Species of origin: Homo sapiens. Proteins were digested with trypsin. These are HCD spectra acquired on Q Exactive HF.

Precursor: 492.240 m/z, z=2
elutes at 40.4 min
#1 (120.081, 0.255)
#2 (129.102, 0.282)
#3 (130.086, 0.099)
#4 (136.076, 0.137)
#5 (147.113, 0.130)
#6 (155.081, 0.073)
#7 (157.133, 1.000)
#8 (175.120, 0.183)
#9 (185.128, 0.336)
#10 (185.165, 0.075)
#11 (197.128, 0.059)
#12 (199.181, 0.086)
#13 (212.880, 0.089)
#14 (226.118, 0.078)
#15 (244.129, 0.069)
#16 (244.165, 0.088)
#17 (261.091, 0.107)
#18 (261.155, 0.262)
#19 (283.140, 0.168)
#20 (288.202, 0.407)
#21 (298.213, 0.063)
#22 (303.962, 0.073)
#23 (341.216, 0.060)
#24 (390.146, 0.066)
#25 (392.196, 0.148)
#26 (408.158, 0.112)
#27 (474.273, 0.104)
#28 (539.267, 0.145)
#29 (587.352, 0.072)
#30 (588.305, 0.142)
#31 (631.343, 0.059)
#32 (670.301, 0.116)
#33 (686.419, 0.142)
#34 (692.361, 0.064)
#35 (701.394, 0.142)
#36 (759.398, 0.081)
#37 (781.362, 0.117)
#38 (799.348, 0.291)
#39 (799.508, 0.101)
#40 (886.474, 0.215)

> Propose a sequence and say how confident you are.
  AIEMFMNK | 0.99

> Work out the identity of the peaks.
  157.133 a(2)
  185.128 b(2)
  799.348 y(6)
  129.102 y(1)-H2O
  261.155 y(2)
  120.081 imm(F)
  392.196 y(3)
  539.267 y(4)
  147.113 y(1)
  670.301 y(5)
  408.158 int EMF
  261.091 int EM
  130.086 y(1)-NH3
  244.129 y(2)-NH3
  390.146 int EMF-H2O
Likely interfering peptide: ALLVQVVNK (2+), giving b(3) 298.213, y(5) 587.352, y(6) 686.419, y(7) 799.508